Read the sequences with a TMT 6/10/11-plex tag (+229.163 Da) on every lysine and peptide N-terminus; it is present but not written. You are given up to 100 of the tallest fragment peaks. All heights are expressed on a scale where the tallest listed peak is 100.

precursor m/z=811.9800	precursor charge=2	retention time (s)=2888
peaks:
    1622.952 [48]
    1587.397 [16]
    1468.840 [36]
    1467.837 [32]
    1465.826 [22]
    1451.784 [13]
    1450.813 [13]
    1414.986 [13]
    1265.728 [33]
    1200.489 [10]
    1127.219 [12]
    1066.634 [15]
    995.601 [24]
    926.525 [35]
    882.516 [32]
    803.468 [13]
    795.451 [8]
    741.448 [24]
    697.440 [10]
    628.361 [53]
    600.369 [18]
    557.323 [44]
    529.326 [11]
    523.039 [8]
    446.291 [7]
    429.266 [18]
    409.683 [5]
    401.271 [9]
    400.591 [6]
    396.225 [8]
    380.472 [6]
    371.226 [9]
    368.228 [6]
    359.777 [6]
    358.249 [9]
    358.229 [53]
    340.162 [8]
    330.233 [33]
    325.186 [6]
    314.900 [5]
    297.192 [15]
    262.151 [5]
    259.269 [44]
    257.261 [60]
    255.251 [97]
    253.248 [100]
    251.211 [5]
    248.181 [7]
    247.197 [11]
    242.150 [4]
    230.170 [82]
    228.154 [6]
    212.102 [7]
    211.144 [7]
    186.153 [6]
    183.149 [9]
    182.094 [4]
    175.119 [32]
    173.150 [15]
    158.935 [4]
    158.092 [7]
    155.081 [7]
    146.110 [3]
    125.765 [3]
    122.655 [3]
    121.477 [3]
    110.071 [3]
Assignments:
| m/z | ion |
|---|---|
| 158.092 | y1-NH3 |
| 175.119 | y1 |
| 212.102 | internal-GGP |
| 230.170 | cleaved tag |
| 242.150 | internal-LAG |
| 325.186 | internal-GGPL |
| 330.233 | a1 |
| 358.229 | b1 |
| 401.271 | a2 |
| 429.266 | b2 |
| 529.326 | a3 |
| 557.323 | b3 |
| 600.369 | a4 |
| 628.361 | b4 |
| 697.440 | y6 |
| 741.448 | b5 |
| 795.451 | b6-NH3 |
| 803.468 | parent-NH3^2+ |
| 882.516 | y9 |
| 926.525 | b8 |
| 995.601 | y10 |
| 1066.634 | y11 |
| 1265.728 | y13 |
| 1622.952 | parent |
Top candidate: QAQALAGGPLIQAR [99%]
Monoisotopic mass: 1621.9467 Da | Precursor mass error: -0.8 ppm | Matched intensity: 48% | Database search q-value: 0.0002 | Stretches of unproven order: A6-G8, P9-A13

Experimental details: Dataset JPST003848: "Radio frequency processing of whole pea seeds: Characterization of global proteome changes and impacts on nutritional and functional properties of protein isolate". Sample from Lathyrus oleraceus subsp. oleraceus. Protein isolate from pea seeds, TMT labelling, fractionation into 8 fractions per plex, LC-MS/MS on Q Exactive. Sample conditions: material: seed protein isolate. Enzyme used for proteolysis: trypsin. Mass spectrometer used: Q Exactive.